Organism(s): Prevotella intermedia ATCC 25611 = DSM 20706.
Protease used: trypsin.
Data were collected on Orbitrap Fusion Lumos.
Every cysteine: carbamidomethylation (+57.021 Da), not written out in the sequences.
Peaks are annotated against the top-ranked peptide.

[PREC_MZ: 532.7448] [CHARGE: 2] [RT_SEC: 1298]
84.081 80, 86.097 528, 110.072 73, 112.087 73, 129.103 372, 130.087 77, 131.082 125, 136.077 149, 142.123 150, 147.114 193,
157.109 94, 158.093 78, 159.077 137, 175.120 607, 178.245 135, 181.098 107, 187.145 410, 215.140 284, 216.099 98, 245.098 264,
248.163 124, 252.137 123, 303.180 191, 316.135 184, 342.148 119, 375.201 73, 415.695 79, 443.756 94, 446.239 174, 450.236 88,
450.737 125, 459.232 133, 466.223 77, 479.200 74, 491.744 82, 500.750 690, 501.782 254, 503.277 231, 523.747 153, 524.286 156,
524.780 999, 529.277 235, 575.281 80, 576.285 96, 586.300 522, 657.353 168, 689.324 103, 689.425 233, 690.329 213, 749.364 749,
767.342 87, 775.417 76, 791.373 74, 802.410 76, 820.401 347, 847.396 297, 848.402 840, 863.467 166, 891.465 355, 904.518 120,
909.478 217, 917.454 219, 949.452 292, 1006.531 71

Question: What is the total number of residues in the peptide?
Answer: Its length is 9 residues.

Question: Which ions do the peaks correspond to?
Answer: 175.120 y1 +R; 303.180 y2 +Q; 529.277 y4 +PE; 586.300 y5 +G; 749.364 y6 +Y; 820.401 y7 +A; 917.454 y8 +P; 459.232 y8^2; 245.098 b2 +M[Oxidation]P; 316.135 b3 +A; 479.200 b4 +Y; 157.109 y1-H2O; 158.093 y1-NH3; 181.098 b2-CH4SO; 252.137 b3-CH4SO; 500.750 prec-CH4SO^2; 523.747 prec-H2O^2; 112.087 R-NH3 immonium; 136.077 Y immonium

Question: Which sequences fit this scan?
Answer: M[Oxidation]PAYGPEQR (99%)

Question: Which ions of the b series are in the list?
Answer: b2, b3 and b4.

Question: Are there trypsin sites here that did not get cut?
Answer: None were missed.

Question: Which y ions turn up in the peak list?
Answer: y1, y2, y4, y5, y6, y7 and y8.

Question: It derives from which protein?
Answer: 2-oxoglutarate ferredoxin oxidoreductase subunit gamma (CLI71_07815, A0A0S3UI80), residues 36 to 44; the same sequence is also encoded elsewhere (other genes: 4).